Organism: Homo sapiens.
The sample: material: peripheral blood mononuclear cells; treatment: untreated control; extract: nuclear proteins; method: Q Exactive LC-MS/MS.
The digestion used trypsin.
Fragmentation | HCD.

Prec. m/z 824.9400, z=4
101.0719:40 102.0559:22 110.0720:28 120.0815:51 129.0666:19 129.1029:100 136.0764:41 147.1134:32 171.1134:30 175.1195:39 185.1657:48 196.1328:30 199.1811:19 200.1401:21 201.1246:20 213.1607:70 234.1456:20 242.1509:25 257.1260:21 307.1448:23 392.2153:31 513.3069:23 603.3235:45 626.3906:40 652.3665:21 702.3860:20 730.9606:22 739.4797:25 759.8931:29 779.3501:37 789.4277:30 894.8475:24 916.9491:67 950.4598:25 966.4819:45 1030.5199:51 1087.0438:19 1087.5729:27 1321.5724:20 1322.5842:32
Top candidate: AAKLEILQQQLQVANEARDSAQTSVTQAQR isolated at M+1 (0.90)
Modified residues: none; Calculated monoisotopic mass: 3294.7280 Da; Protein: Nuclear mitotic apparatus protein 1 (NUMA1, Q14980); Residues: 614-643; Taxon: Homo sapiens
Assigned peaks:
* 916.9491 = y17++
* 1030.5199 = y19++
* 603.3235 = y5
* 966.4819 = y18++
* 626.3906 = b6
* 101.0719 = Imm-Q
* 175.1195 = y1
* 789.4277 = y7
* 759.8931 = y14++
* 739.4797 = b7
* 513.3069 = b5
* 102.0559 = Imm-E
* 702.3860 = y6
* 1087.0438 = y20++